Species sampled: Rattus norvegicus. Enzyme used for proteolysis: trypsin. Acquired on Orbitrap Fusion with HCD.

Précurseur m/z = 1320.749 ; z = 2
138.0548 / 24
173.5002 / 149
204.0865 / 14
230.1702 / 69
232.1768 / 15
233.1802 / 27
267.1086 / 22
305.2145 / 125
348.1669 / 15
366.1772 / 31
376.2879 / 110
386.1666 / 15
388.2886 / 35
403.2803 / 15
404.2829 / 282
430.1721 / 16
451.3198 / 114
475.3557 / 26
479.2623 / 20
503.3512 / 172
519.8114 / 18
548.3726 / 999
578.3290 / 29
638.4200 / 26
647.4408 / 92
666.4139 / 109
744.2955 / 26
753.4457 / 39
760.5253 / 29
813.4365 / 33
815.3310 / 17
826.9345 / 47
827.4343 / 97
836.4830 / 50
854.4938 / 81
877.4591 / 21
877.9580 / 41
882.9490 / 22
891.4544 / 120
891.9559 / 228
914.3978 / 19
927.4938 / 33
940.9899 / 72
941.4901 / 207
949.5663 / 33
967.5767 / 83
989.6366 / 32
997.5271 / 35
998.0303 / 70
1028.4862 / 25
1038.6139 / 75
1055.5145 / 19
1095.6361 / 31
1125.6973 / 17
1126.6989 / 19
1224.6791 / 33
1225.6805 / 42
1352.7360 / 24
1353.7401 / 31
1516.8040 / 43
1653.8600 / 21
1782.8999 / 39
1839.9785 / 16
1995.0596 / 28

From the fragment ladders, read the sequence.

Precursor: m/z 1320.749; charge: 2+; neutral mass: 2639.483 Da.

y ions: C-terminus first, starting mass water plus a proton (19.018):
y1 451.3198: +432.3020 = K(+304.21)
y2 548.3726: +97.0528 = P
y3 647.4408: +99.0682 = V
y4 760.5253: +113.0845 = L/I
y(n) 1125.6973: +365.1720 = an open gap
MH+ minus the last y ion: 1514.79 = an open gap

b series from the N-terminal end, starting value H+ (1.007):
b1 404.2829: +403.2756 = V with the terminal +304.21
b2 503.3512: +99.0683 = V
b3 666.4139: +163.0627 = Y
b4 753.4457: +87.0318 = S
b5 854.4938: +101.0481 = T
b6 967.5767: +113.0829 = L/I
b7 1038.6139: +71.0372 = A
b8 1095.6361: +57.0222 = G
b9 1224.6791: +129.0430 = E
b10 1352.7360: +128.0569 = Q

Given the precursor mass, the b ion at 1352.7360 and the y ion at 1125.6973 break bonds that are 163.06 apart: Y

Reading, N- to C-terminus: [+304.2071]-VVYSTLAGEQY(365.1720 Da)LVPK[+304.2071] (unresolved stretches are given as masses). Each L may be isoleucine.

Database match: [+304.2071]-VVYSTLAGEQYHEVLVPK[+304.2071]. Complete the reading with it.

- HEV: calculated 365.170, observed 365.1720
The whole peptide comes to 2639.482 Da, against 2639.483 measured.

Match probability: 99%
Peak assignments: 267.1086 -> HE internal; 305.2145 -> cleaved tag; 348.1669 -> HEV-H2O internal; 366.1772 -> HEV internal; 376.2879 -> a1; 386.1666 -> AGEQ internal; 404.2829 -> b1; 430.1721 -> YHE internal; 451.3198 -> y1; 475.3557 -> a2; 479.2623 -> HEVL internal; 503.3512 -> b2; 548.3726 -> y2; 638.4200 -> a3; 647.4408 -> y3; 666.4139 -> b3; 753.4457 -> b4; 760.5253 -> y4; 826.9345 -> b12^2; 836.4830 -> b5-H2O; 854.4938 -> b5; 882.9490 -> b13-NH3^2; 891.4544 -> b13^2; 891.9559 -> b13^2 iso1; 940.9899 -> b14^2; 949.5663 -> b6-H2O; 967.5767 -> b6; 997.5271 -> b15^2; 998.0303 -> b15^2 iso1; 1038.6139 -> b7; 1095.6361 -> b8; 1125.6973 -> y7; 1126.6989 -> y7 iso1; 1224.6791 -> b9; 1225.6805 -> b9 iso1; 1352.7360 -> b10; 1353.7401 -> b10 iso1